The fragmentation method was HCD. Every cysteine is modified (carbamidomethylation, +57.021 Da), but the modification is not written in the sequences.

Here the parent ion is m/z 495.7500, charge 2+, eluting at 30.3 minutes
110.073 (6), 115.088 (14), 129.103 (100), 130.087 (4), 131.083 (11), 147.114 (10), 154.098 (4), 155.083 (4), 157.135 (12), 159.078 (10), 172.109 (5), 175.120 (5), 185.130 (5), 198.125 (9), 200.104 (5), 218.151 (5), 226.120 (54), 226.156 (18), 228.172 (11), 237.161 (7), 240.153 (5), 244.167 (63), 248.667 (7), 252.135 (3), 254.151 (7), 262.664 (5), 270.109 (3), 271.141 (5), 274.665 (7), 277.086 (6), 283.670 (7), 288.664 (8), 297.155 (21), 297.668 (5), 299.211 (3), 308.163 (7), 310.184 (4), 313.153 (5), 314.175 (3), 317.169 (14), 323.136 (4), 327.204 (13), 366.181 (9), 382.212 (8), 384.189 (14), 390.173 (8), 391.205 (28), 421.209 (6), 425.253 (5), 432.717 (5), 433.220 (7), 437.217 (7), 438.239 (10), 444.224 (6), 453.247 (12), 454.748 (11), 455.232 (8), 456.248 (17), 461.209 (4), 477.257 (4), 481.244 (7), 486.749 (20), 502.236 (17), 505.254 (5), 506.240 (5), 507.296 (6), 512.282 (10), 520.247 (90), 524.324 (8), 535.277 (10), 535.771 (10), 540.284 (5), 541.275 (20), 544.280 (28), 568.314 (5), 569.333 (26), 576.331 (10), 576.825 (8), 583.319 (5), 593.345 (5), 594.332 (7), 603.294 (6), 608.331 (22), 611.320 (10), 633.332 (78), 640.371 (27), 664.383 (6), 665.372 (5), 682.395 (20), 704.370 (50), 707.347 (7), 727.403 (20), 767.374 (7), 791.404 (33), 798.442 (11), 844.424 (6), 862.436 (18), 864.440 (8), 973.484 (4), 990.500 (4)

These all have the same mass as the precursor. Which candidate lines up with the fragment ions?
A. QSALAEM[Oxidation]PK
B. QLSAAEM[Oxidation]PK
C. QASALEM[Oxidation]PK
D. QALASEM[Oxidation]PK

C (QASALEM[Oxidation]PK).

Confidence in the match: highly likely, 90%
Labelled peaks:
ion	m/z
y1-H2O	129.10
y1-NH3	130.09
y1	147.11
a2	172.11
b2	200.10
y2-H2O	226.16
y2	244.17
b3-NH3	270.11
y5-H2O++	308.16
internal-ALE	314.18
y5++	317.17
y3-CH4SO	327.20
internal-LEM[Oxidation]	390.17
y3	391.21
b5-H2O	453.25
y4-CH4SO	456.25
internal-ALEM[Oxidation]	461.21
parent-H2O++	486.75
y4-H2O	502.24
y4	520.25
y5-CH4SO	569.33
y5	633.33
y6-CH4SO	640.37
y6	704.37
y7-CH4SO	727.40
y7	791.40
y8-CH4SO	798.44
y8-H2O	844.42
y8	862.44
parent	990.50